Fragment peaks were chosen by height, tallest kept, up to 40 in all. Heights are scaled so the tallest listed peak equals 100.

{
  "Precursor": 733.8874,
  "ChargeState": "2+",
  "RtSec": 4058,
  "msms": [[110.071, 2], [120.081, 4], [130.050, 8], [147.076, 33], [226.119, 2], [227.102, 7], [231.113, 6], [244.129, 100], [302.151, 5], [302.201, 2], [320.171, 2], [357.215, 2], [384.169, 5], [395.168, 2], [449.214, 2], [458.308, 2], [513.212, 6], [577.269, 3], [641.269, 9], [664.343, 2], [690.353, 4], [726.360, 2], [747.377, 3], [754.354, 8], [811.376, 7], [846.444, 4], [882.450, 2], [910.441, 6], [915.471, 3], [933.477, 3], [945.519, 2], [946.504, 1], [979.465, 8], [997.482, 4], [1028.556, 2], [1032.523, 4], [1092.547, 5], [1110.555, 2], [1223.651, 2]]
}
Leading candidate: M(+15.99)VHEQLGVSLLPQ
Probability correct: 0.98
Next best: n/a
Elemental formula: C64H107N17O20S | Theoretical neutral mass: 1465.7599 Da | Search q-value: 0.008 | Observed mass: 1465.760 Da | Cleavage: one end was not made by the enzyme
Peak labels:
H immonium: 110.071
y1-17: 130.050
y1: 147.076
y2-18: 226.119
y2-17: 227.102
y2: 244.129
b3-64: 320.171
y3: 357.215
b3: 384.169
int. HEQ: 395.168
b4-64: 449.214
b4: 513.212
b5-64: 577.269
b5: 641.269
b6-64: 690.353
a6: 726.360
b7-64: 747.377
b6: 754.354
b7: 811.376
b8-64: 846.444
a8: 882.450
b8: 910.441
b9-64: 933.477
b9-18: 979.465
b9: 997.482
b10-18: 1092.547
b10: 1110.555
b11: 1223.651

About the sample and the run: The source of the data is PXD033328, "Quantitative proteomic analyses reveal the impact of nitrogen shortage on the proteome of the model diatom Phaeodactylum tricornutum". Sample origin: Phaeodactylum tricornutum. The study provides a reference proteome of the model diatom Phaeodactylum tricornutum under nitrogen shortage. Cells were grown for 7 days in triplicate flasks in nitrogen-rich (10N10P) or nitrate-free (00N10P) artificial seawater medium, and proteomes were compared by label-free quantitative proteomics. Conditions of this sample: strain: Pt1 CCMP2561; material: cells; time: 7 days. For digestion, trypsin was used. The peptide ions were fragmented by HCD; the mass spectrometer was Q Exactive HF.